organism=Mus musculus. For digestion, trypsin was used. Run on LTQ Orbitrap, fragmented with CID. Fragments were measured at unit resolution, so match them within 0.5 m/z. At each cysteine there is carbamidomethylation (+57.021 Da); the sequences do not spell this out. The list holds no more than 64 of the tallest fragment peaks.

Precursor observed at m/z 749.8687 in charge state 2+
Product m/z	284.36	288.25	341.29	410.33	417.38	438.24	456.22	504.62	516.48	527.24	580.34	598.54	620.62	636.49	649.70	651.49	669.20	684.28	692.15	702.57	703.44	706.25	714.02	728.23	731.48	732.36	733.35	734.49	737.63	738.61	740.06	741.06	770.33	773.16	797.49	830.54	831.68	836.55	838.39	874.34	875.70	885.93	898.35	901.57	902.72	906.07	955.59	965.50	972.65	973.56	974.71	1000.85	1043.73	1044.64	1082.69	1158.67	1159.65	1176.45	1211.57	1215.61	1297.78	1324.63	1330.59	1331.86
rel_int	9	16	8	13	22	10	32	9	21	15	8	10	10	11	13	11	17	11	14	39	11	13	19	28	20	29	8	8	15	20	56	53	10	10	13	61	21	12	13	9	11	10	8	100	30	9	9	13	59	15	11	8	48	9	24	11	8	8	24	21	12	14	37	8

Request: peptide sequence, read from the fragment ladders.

Precursor m/z 749.8687, charge 2+, neutral mass 1497.723 Da.

Reading from the C-terminal end, the y series starts at water plus a proton (19.018):
y2 288.25: +269.23 = a gap that fits L/I + R (order open)
y3 417.38: +129.13 = E
y4 516.48: +99.10 = V
y5 702.57: +186.09 = W
y6 830.54: +127.97 = K/Q
y7 901.57: +71.03 = A
y8 972.65: +71.08 = A
y9 1043.73: +71.08 = A
y10 1158.67: +114.94 = D
y11 1215.61: +56.94 = G
y12 1330.59: +114.98 = D
Subtract the last y ion from the whole peptide (MH+): 168.14 = a gap that fits A + P (order open)

b ladder, starting at 1.007 for a proton, read from the N-terminus:
b? 284.36: +283.35 = a gap that fits P + W (order open)
b? 341.29: +56.93 = G
b? 456.22: +114.93 = D
b? 527.24: +71.02 = A
b? 669.20: +141.96 = a gap consistent with A + A
b? 797.49: +128.29 = K/Q
b? 1082.69: +285.20 = a gap that fits E + R, or V + W (order open)
b? 1211.57: +128.88 = E
b? 1324.63: +113.06 = L/I
Gap between the last b ion and the whole peptide (MH+, less water): 156.09 = R

Combined: (168.14 Da)DGDAAA(K/Q)WVELR. These steps give only the mass of each gap. Any L could be I.

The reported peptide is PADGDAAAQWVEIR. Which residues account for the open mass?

PA weighs 168.090, for the gap of 168.14.
The whole peptide comes to 1497.721 Da, against 1497.723 measured.

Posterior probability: 99%
Ions assigned: 284.36 b3 | 288.25 y2 | 341.29 b4 | 417.38 y3 | 438.24 b5-H2O | 456.22 b5 | 516.48 y4 | 527.24 b6 | 651.49 b8-H2O | 669.20 b8 | 702.57 y5 | 703.44 y5 13C | 797.49 b9 | 830.54 y6 | 831.68 y6 13C | 901.57 y7 | 902.72 y7 13C | 955.59 y8-NH3 or a10 | 965.50 b10-H2O | 972.65 y8 | 973.56 y8 13C | 1043.73 y9 | 1044.64 y9 13C | 1082.69 b11 | 1158.67 y10 | 1159.65 y10 13C | 1211.57 b12 | 1215.61 y11 | 1324.63 b13 | 1330.59 y12